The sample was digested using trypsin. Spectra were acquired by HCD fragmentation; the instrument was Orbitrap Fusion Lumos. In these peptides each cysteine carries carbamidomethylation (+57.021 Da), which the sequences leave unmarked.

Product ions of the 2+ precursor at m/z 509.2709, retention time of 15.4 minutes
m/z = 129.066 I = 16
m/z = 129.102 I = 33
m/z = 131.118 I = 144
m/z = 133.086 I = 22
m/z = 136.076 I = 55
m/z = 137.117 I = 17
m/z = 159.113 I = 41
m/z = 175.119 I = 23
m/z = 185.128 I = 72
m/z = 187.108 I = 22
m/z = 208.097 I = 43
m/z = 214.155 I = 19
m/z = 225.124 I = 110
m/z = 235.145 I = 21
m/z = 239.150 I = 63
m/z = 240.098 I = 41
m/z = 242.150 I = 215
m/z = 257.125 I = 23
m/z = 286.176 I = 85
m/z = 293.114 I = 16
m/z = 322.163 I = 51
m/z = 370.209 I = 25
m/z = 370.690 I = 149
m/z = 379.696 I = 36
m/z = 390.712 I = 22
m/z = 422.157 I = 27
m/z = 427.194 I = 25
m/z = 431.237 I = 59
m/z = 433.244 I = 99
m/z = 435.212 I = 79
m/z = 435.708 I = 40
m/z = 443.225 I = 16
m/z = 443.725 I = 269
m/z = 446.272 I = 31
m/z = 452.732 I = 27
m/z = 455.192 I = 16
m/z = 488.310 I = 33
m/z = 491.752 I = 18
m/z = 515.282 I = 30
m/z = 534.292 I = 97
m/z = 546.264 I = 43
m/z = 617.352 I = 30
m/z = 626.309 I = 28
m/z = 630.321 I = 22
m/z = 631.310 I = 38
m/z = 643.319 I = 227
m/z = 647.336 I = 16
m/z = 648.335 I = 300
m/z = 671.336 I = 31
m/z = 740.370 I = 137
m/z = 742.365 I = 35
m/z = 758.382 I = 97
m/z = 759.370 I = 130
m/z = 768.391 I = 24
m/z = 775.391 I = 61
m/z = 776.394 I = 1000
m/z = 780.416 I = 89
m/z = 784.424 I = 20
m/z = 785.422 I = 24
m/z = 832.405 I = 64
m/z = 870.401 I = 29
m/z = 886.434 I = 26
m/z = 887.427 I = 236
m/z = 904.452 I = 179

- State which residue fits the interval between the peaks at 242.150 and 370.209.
  Difference 128.059, in line with glutamine (Q) (residue mass 128.059).

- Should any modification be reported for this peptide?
  Yes (a heavy SILAC label on R8).

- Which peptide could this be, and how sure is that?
  * IQQNTFTR[Label:13C(6)15N(4)] | 99%

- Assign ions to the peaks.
  y1 (185.13) | y2 (286.18) | y3 (433.24) | y4 (534.29) | y5 (648.34) | y6 (776.39) | y7 (904.45) | y7++ (452.73) | b2 (242.15) | b3 (370.21) | y5-H2O (630.32) | y5-NH3 (631.31) | y6-H2O (758.38) | y6-NH3 (759.37) | y6-H2O++ (379.70) | y7-NH3 (887.43) | y7-H2O++ (443.73) | b2-NH3 (225.12) | a2 (214.16) | int QQ (257.13)

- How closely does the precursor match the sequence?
  Error -0.6 ppm vs. calculated m/z 509.2712.